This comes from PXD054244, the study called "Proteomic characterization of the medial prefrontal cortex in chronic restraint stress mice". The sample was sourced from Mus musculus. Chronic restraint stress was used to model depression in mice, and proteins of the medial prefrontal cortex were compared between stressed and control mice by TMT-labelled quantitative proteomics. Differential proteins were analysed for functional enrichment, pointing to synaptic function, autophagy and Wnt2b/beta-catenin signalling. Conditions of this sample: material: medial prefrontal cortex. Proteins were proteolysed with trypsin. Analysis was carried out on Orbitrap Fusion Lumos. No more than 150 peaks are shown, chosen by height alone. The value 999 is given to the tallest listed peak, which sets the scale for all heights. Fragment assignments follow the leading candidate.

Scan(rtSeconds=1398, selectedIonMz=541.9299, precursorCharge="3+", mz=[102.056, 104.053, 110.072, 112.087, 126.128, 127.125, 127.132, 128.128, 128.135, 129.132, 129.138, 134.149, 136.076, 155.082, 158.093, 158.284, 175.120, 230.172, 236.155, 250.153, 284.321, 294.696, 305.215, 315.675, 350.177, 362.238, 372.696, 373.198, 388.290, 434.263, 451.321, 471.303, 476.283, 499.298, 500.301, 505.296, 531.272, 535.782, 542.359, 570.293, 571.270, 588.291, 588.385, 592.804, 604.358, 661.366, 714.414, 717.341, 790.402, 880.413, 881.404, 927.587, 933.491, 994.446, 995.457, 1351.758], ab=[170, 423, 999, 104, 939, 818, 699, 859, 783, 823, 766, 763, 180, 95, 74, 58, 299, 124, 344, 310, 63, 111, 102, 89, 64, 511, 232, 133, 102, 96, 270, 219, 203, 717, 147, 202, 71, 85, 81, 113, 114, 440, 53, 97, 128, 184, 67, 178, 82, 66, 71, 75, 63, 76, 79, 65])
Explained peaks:
* 175.120 = y1
* 531.272 = y5
* 588.291 = y6
* 717.341 = y7
* 880.413 = y8
* 994.446 = y9
* 362.238 = b1
* 499.298 = b2
* 250.153 = b2++
* 315.675 = b3++
* 372.696 = b4++
* 158.093 = y1-NH3
* 571.270 = y6-NH3
* 471.303 = a2
* 155.082 = int(GP)
* 102.056 = Imm-E
* 104.053 = Imm-M
* 110.072 = Imm-H
* 112.087 = Imm-R-NH3
* 136.076 = Imm-Y
* 305.215 = tag ion
* 126.128 = tag reporter
* 127.125 = tag reporter
* 127.132 = tag reporter
* 128.128 = tag reporter
* 128.135 = tag reporter
* 129.132 = tag reporter
* 129.138 = tag reporter
* 134.149 = tag reporter
* 373.198 = b4++ 13C
* 500.301 = b2 13C
* 995.457 = y9 13C
Candidates:
#1 (tmtpro)-GHMNYEGPGMAR, probability 0.99
Modifications: a TMTpro tag on the N-terminus | Formula: C62[13C]7H107N19[15N]2O20S2 | Calculated monoisotopic mass: 1622.7618 Da | Share of listed intensity explained: 81% | Cleavages seen: 8 of 11 | From protein: Serine/threonine-protein kinase WNK1 (Wnk1, P83741) | Residues: 2267-2278 | Organism: Mus musculus | Observed mass: 1622.768 Da